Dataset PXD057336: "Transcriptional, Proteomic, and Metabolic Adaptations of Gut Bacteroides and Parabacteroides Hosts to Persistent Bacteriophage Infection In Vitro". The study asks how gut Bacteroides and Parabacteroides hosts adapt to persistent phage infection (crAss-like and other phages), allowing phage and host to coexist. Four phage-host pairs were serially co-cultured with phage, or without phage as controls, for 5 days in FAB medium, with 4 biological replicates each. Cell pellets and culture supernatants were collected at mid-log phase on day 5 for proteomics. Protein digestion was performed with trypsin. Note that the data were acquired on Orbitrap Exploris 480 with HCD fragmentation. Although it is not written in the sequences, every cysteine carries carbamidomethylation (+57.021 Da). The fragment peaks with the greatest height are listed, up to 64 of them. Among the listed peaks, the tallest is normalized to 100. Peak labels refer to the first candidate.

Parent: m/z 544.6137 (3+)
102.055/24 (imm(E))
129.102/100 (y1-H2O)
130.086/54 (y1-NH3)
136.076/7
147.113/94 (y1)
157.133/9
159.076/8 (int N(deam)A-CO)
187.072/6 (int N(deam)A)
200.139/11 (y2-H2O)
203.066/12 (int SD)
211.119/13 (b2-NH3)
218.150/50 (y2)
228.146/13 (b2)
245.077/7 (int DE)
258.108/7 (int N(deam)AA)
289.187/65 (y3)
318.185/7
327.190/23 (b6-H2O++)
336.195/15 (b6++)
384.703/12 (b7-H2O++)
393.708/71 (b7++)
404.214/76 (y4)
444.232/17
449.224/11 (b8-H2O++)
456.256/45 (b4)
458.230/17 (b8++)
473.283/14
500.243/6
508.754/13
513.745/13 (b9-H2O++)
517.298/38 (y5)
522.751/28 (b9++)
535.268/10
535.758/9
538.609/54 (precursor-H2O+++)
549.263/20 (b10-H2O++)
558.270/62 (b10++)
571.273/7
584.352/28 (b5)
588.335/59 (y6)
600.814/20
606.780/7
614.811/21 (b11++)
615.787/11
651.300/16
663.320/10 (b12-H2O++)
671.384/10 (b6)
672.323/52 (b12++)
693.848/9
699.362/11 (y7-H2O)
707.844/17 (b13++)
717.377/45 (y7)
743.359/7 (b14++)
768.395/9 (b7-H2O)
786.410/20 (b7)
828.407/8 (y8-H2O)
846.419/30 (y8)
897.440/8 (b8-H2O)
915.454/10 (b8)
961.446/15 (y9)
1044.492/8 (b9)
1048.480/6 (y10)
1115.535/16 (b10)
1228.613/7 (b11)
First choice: ARLDKSDEEAIN(deam)AAK (firm, 99%)
Formula: C67H114N20O27; Theoretical neutral mass: 1630.8162 Da; Error: +1.9 ppm; Neutral mass: 1630.819 Da